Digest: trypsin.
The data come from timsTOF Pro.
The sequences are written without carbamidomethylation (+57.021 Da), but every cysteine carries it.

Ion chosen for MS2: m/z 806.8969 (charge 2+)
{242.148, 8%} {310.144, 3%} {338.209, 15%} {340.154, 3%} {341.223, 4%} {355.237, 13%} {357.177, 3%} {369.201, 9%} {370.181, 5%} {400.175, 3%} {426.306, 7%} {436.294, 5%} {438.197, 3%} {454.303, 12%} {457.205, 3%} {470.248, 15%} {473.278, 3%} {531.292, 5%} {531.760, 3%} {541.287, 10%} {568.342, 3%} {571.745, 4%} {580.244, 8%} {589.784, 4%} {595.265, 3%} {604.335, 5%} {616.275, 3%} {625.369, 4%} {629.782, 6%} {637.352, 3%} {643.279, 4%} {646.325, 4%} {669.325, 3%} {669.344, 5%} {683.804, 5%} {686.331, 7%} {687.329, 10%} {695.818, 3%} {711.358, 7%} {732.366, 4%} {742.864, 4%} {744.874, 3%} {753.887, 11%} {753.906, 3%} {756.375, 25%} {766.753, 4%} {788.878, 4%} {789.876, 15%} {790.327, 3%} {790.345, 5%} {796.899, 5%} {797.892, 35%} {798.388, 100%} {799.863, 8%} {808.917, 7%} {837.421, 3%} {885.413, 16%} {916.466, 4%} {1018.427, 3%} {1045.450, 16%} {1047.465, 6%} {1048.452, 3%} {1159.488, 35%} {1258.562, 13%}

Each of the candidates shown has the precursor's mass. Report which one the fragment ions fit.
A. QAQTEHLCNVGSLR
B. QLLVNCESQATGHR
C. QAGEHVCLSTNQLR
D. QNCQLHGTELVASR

The answer is QLLVNCESQATGHR, option B.

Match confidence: 99%
Ion assignments:
y3+ 369.201
y4+ 470.248
y5+ 541.287
y6+ 669.344
y7+ 756.375
y8+ 885.413
y9+ 1045.450
y10+ 1159.488
y10++ 580.244
y11+ 1258.562
y11++ 629.782
y12++ 686.331
y13++ 742.864
b2+ 242.148
b3+ 355.237
b4+ 454.303
b5+ 568.342
y7-NH3++ 370.181
y10-NH3++ 571.745
b3-NH3+ 338.209
b4-H2O+ 436.294
b6-NH3+ 711.358
a4+ 426.306
prec-H2O++ 797.892
prec-NH3++ 798.388